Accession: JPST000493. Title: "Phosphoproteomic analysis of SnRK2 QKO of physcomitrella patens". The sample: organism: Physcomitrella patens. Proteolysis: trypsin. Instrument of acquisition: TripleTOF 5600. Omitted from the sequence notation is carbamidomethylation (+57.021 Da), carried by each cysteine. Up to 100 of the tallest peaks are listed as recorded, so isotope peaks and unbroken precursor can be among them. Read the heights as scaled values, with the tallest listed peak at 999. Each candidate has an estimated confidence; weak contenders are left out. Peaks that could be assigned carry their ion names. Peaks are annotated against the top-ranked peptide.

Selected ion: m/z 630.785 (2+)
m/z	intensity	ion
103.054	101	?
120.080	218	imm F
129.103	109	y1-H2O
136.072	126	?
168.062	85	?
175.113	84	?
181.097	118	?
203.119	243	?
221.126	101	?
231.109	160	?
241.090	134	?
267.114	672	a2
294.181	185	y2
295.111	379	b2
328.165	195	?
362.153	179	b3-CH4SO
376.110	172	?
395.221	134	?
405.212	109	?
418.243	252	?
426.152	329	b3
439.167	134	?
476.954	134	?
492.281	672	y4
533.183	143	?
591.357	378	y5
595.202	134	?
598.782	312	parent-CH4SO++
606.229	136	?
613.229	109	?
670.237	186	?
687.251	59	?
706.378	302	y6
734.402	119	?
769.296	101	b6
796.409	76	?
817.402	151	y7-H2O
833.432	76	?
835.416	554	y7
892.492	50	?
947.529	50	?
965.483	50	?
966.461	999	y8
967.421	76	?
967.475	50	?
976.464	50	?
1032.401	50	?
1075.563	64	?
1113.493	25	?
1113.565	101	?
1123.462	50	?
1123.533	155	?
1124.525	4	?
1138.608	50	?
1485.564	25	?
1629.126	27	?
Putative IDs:
  M[+15.9949]FMEDVPTFK: very high, 99%
Modified residues: oxidation on M1
Molecular formula: C57H85N11O17S2
Theoretical neutral mass: 1259.5566 Da
Bond coverage: 6 of 9
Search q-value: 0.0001
Measured neutral mass: 1259.555 Da